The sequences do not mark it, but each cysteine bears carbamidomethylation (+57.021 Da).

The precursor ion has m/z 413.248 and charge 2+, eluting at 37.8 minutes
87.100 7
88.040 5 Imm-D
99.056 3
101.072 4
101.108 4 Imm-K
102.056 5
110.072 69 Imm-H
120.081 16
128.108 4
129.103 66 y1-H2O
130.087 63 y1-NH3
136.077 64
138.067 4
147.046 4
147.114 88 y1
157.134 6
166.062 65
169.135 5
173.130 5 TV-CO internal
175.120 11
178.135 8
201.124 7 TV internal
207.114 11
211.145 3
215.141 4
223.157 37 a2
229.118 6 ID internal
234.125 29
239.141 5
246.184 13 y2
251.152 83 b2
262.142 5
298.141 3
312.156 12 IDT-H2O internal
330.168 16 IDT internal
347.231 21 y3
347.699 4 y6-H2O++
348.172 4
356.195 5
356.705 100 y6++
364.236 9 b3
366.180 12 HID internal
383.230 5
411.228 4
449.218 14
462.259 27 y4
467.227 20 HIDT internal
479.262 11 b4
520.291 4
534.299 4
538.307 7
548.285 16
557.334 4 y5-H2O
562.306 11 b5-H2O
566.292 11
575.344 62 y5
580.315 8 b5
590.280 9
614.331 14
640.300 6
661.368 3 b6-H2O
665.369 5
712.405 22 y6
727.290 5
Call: IHIDTVK
How sure: very high
Alternative assignments: none found
PTMs: none
Elemental formula: C37H64N10O11
Monoisotopic mass: 824.4756 Da
Explained intensity: 68%
Cleavages seen: 6 of 6
From protein: Adenylate cyclase (692922, Q2F5T9)
Residues: 117-123
Protein's organism: Bombyx mori
Observed mass: 824.481 Da
Residues the ladder does not order: none

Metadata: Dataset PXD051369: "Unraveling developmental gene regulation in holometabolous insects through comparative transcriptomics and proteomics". The sample was sourced from Bombyx mori. Conditions of this sample: material: whole animal; time: egg, freshly laid (white); stage: egg. Enzyme: trypsin. Mass spectrometer Orbitrap Exploris 480, fragmentation HCD.